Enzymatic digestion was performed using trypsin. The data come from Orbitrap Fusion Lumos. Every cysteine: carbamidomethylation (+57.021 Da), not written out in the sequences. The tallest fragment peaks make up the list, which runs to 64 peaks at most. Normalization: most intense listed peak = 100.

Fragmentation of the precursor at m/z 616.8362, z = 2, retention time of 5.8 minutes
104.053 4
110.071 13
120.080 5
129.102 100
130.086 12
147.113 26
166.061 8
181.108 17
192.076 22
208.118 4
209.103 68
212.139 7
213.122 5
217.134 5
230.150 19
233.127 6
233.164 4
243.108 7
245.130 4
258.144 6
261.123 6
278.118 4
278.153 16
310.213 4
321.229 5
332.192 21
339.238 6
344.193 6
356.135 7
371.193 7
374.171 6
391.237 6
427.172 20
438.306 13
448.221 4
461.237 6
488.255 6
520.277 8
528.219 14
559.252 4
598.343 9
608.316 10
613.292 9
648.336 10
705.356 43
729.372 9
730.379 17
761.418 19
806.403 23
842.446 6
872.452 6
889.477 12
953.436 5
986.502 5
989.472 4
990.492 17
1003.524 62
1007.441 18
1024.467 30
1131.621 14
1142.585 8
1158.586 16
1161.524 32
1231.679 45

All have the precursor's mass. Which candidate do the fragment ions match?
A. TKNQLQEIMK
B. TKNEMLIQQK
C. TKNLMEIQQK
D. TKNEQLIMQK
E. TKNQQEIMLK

TKNQLQEIMK, option A. Ion matches (b and y): 12 for A, 6 for B, 6 for C, 6 for D and 9 for E.

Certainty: 0.99
Ions assigned: 147.113: y1+; 278.153: y2+; 391.237: y3+; 520.277: y4+; 648.336: y5+; 761.418: y6+; 889.477: y7+; 1003.524: y8+; 1131.621: y9+; 230.150: b2+; 344.193: b3+; 842.446: b7+; 129.102: y1-H2O+; 130.086: y1-NH3+; 261.123: y2-NH3+; 872.452: y7-NH3+; 986.502: y8-NH3+; 212.139: b2-H2O+; 213.122: b2-NH3+; 608.316: precursor-NH3++; 371.193: internal-LQE; 104.053: Imm-M